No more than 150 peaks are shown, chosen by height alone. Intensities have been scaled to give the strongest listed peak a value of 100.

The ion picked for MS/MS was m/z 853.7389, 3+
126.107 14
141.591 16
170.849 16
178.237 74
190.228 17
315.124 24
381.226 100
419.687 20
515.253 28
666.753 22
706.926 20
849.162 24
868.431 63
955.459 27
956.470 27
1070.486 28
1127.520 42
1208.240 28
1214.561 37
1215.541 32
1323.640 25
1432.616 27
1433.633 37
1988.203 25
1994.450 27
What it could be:
1. LSGEQIETAVVSMSGDSPDFQPHK (0.90)
Modified residues: none; Molecular formula: C109H171N29O40S; Monoisotopic mass: 2558.1959 Da; Precursor mass error: -0.4 ppm; Backbone bonds with an ion: 8 of 23; Species: Trichoplusia ni; Measured neutral mass: 2558.195 Da; Order not shown by the fragments: L1-Q5, I6-V11, S12-M13, P18-Q21, P22-K24
Explained peaks: y(3) 381.23, b(5) 515.25, y(7) 868.43, y(8) 955.46, y(8) isotope 956.47, y(9) 1070.49, y(10) 1127.52, y(11) 1214.56, y(13) 1432.62

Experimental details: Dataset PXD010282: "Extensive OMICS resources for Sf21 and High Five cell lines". The study covers Spodoptera frugiperda and Trichoplusia ni. Proteolysis was carried out with trypsin. Peaks come from MaxQuant's processed lists, in which most multiply charged fragments are given as 1+.